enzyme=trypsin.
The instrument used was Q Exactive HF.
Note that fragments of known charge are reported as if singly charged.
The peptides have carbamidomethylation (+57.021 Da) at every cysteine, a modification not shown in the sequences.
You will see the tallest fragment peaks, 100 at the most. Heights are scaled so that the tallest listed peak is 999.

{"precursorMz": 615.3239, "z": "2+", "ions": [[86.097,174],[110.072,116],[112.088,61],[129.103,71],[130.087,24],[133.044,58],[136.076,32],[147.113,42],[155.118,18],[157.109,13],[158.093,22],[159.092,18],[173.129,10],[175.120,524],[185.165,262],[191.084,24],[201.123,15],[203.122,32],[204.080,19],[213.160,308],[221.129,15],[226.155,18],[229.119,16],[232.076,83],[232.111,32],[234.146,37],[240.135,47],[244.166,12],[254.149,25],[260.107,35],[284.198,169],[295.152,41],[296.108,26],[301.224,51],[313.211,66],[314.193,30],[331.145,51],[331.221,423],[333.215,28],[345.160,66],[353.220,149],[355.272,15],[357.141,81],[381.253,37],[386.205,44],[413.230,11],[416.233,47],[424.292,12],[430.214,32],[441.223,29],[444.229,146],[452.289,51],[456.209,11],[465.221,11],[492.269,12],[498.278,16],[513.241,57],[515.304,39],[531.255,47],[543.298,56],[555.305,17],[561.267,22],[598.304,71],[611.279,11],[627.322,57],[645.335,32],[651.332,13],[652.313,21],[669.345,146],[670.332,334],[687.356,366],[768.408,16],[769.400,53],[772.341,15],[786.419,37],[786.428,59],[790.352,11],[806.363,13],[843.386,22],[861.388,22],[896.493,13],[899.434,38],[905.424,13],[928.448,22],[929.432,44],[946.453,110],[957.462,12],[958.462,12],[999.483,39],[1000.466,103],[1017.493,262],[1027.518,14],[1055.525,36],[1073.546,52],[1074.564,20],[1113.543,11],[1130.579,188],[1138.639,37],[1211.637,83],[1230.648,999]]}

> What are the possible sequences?
VLACVPSGDRR - 99%

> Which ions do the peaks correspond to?
175.120 is y1; 331.221 is y2; 687.356 is y6; 786.419 is y7; 946.453 is y8; 1017.493 is y9; 1130.579 is y10; 213.160 is b2; 284.198 is b3; 444.229 is b4; 543.298 is b5; 899.434 is b9; 1055.525 is b10; 157.109 is y1-H2O; 158.093 is y1-NH3; 313.211 is y2-H2O; 314.193 is y2-NH3; 669.345 is y6-H2O; 670.332 is y6-NH3; 768.408 is y7-H2O; 769.400 is y7-NH3; 928.448 is y8-H2O; 929.432 is y8-NH3; 465.221 is y8-NH3++; 999.483 is y9-H2O; 1000.466 is y9-NH3; 1113.543 is y10-NH3; 185.165 is a2; 416.233 is a4; 515.304 is a5; 204.080 is internal-AC-CO; 232.076 is internal-AC; 232.111 is internal-CV-CO; 260.107 is internal-CV; 331.145 is internal-ACV; 345.160 is internal-LAC; 357.141 is internal-PSGD; 513.241 is internal-PSGDR; 86.097 is Imm-L/I; 112.088 is Imm-R-NH3; 133.044 is Imm-C(cam)

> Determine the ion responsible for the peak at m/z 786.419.
That's y7 at m/z 786.419, in other words the last 7 residues (VPSGDRR), charge 1+.

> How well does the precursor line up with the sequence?
Referenced to the computed m/z of 615.3246, the error is -1.1 ppm.

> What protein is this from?
Probable phosphoketolase (xfp, A0ABY3YVD1), residues 347 to 357.

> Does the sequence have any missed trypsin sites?
1, on the C-terminal side of R10.